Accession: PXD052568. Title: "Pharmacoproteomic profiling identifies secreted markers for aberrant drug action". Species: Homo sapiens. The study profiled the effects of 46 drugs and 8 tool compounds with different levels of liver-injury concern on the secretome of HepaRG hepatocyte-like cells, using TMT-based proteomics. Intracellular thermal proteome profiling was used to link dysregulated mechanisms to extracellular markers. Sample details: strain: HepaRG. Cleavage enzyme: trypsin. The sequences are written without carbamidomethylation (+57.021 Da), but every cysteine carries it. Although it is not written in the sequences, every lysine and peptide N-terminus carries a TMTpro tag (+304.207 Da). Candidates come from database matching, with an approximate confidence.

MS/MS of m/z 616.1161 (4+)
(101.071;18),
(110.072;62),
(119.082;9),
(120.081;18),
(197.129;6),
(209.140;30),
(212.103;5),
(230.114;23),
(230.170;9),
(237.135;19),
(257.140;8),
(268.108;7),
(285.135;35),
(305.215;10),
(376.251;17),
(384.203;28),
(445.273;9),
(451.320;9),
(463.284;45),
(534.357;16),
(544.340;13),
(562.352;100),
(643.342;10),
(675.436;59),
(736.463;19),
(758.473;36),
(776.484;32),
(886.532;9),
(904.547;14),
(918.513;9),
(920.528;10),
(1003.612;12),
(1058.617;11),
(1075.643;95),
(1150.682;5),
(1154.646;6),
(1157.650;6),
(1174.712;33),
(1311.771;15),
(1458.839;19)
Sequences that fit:
1. ASVITQVFHVPLEERK, probability 0.99
Chemical formula: C100[13C]14H187N25[15N]4O30; Calculated mass: 2460.4350 Da; Share of listed intensity explained: 93%; Bond coverage: 12 of 15; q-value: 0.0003; From protein: Vigilin (HDLBP, Q00341); Protein's organism: Homo sapiens; Measured neutral mass: 2460.435 Da; Order not fixed by the main ion series: P11-E13, E14-R15
Fragment assignments: 101.071: Q immonium; 110.072: H immonium; 120.081: F immonium; 197.129: int VP; 209.140: int HV-CO; 212.103: int TQ-H2O; 230.114: int TQ; 237.135: int HV; 257.140: int FH-CO; 285.135: int FH; 305.215: intact tag; 376.251: b1+; 384.203: int VFH; 445.273: b2-H2O+; 451.320: y1+; 463.284: b2+; 534.357: a3+; 544.340: b3-H2O+; 562.352: b3+; 675.436: b4+; 736.463: y3+; 758.473: b5-H2O+; 776.484: b5+; 886.532: b6-H2O+; 904.547: b6+; 1003.612: b7+; 1058.617: y6-NH3+; 1075.643: y6+; 1150.682: b8+; 1174.712: y7+; 1311.771: y8+; 1458.839: y9+